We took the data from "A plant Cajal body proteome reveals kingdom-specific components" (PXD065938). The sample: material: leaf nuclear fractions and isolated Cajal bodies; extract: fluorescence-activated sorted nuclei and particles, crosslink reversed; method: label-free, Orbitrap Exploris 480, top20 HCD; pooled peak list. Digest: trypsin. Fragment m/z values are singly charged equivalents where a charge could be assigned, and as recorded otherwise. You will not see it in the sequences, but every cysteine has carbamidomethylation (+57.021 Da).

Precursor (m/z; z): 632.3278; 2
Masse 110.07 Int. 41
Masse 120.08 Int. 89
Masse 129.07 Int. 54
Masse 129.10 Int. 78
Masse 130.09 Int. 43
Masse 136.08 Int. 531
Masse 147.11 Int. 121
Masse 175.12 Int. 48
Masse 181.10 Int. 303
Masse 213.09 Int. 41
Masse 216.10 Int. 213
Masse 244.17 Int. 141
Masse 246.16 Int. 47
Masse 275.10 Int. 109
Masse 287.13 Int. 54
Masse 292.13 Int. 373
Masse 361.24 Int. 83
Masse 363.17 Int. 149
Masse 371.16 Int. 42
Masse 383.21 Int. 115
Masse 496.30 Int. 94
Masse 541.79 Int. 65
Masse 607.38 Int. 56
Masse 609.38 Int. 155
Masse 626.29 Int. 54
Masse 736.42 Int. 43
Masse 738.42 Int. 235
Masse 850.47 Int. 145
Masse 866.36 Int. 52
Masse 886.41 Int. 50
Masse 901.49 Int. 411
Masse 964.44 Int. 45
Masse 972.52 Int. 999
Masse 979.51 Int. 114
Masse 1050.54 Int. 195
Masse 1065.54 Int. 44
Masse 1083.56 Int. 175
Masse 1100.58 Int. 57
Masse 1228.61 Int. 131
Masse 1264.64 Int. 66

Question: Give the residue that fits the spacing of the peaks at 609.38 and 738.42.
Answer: The residue mass of glutamate (E) is 129.04, which matches the gap of 129.04.

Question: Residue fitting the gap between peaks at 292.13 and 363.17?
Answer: Gap 71.04: alanine (A), residue mass 71.04.

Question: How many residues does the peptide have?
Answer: It contains 10 residues.

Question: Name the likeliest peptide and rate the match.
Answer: YQAYELIHAR
Confidence: very high, 99%
Also possible: -

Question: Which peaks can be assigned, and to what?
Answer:
175.12 y1
246.16 y2
383.21 y3
496.30 y4
609.38 y5
738.42 y6
901.49 y7
972.52 y8
1100.58 y9
292.13 b2
363.17 b3
1083.56 y9-NH3
541.79 y9-H2O 2+
275.10 b2-NH3
110.07 imm H
136.08 imm Y

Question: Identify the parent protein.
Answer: Chlorophyll a-b binding protein, chloroplastic (LOC104230300, A0A1U7WVM1, Nicotiana sylvestris), residues 115 to 124; number of other genes with the same peptide: 1.

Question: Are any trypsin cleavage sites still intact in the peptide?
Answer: No site was missed.

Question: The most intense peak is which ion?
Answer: At m/z 972.52 the ion is y8, which denotes the last 8 residues (AYELIHAR), charge 1+.

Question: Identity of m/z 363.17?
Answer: The peak at m/z 363.17 is assigned to b3, which represents the first 3 residues (YQA), charge 1+.